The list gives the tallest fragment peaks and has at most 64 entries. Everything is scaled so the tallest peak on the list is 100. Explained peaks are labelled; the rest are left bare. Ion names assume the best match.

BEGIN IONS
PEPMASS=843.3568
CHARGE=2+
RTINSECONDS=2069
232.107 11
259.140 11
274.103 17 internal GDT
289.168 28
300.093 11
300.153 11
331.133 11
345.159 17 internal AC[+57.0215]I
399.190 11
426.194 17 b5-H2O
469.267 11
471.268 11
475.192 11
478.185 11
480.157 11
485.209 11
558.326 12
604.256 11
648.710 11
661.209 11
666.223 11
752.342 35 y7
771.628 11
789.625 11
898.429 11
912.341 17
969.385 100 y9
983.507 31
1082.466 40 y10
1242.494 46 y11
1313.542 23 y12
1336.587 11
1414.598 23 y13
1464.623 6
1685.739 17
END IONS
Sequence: VGDTAC[+57.0215]IGC[+57.0215]GGYADNR 90%
Mods: carbamidomethylation on C6 and carbamidomethylation on C9; Bonds covered: 6 of 15; Measured neutral mass: 1684.699 Da; Order not fixed by the main ion series: V1-D3, G8-C9, G10-R16

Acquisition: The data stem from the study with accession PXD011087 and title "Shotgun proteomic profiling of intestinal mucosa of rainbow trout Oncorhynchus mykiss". This sample is of Oncorhynchus mykiss origin. Conditions of this sample: material: posterior intestinal mucosa; treatment: Yersinia ruckeri biotype 1 (CSF007-82) bath exposure; time: 3 days post exposure; extract: FASP tryptic digest. Proteolysis was carried out with trypsin. MS instrument: TripleTOF 5600.